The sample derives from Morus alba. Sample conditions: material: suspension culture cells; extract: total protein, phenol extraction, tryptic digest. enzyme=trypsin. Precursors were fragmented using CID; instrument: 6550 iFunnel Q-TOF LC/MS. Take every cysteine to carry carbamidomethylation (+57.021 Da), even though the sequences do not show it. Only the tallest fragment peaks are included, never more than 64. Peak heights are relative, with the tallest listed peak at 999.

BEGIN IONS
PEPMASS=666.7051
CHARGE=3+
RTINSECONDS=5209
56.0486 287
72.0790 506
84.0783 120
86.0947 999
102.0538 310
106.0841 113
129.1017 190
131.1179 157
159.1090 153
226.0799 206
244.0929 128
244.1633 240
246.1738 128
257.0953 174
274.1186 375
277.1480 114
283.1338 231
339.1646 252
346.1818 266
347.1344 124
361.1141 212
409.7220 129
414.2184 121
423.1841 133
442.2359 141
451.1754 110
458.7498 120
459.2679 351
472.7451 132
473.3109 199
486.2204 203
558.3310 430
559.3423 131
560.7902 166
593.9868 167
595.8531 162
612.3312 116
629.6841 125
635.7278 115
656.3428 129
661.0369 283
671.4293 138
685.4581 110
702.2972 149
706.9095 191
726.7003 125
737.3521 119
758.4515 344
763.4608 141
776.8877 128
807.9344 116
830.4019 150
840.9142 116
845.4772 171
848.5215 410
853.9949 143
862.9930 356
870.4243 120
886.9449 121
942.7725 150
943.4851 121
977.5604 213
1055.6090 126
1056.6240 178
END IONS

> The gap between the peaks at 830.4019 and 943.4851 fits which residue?
It works out to 113.0832, which fits leucine or isoleucine (L/I) (residue mass 113.0841).

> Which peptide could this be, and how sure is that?
ICEAIDKIPLSSLVIGNR - secure

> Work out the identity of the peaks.
86.09  imm(L/I)
72.08  imm(V)
558.33  y5
274.12  b2
862.99  y16(2+)
459.27  y4
758.45  y7
102.05  imm(E)
661.04  prec-NH3(3+)
346.18  y3
361.11  CEA internal
845.48  y8
830.40  b7
702.30  b6
853.99  y16-H2O(2+)
442.24  y4-NH3
1055.61  y10
943.49  b8

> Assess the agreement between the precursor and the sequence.
From the calculated m/z, 666.7066, an error of -2.2 ppm follows.

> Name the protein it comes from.
MaUSP1-like protein (A0A9E8MGS8), residues 111 to 128 (shared; other genes: 1).